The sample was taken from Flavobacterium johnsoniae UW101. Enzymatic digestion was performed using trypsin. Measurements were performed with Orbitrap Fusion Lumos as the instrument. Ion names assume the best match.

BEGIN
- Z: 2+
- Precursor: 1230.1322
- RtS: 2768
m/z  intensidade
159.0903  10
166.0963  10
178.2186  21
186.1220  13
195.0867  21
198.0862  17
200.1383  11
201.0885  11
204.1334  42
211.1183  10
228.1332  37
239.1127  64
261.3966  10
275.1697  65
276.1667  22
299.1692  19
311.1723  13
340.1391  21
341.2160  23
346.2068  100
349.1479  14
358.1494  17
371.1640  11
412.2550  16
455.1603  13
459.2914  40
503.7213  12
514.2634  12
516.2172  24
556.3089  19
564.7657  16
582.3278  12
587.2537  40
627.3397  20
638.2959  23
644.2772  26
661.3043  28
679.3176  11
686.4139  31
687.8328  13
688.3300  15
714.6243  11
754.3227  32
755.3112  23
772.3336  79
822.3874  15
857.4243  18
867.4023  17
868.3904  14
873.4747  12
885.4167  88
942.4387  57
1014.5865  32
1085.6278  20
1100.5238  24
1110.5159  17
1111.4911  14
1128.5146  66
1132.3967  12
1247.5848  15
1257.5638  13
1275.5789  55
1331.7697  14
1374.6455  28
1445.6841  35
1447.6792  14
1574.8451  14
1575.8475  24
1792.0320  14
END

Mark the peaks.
{"204.1334": "y2 +GK", "275.1697": "y3 +A", "346.2068": "y4 +A", "459.2914": "y5 +I", "686.4139": "y7 +NL", "1014.5865": "y11", "1085.6278": "y12 +A", "1331.7697": "y14 +FV", "1574.8451": "y16 +GW", "239.1127": "b2 +HT", "516.2172": "b4 +YN", "587.2537": "b5 +A", "644.2772": "b6 +G", "772.3336": "b7 +Q", "885.4167": "b8 +I", "942.4387": "b9 +G", "1128.5146": "b10 +W", "1275.5789": "b11 +F", "1374.6455": "b12 +V", "687.8328": "b12²⁺", "1445.6841": "b13 +A", "186.1220": "y2-H2O", "754.3227": "b7-H2O", "755.3112": "b7-NH3", "867.4023": "b8-H2O", "868.3904": "b8-NH3", "1110.5159": "b10-H2O", "1111.4911": "b10-NH3", "1257.5638": "b11-H2O", "679.3176": "b12-NH3²⁺", "822.3874": "b16-NH3²⁺", "211.1183": "a2", "857.4243": "a8", "1100.5238": "a10", "1247.5848": "a11", "200.1383": "internal LN-CO", "228.1332": "internal LN", "299.1692": "internal GQI", "341.2160": "internal LNL", "349.1479": "internal YNA", "371.1640": "internal NAGQ", "412.2550": "internal ALNL", "159.0903": "imm. W", "688.3300": "b12²⁺ 13C", "1575.8475": "y16 13C"}

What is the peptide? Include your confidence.
HTYNAGQIGWFVAGSALNLIAAGK (confident)

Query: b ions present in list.
b2, b4, b5, b6, b7, b8, b9, b10, b11, b12 and b13.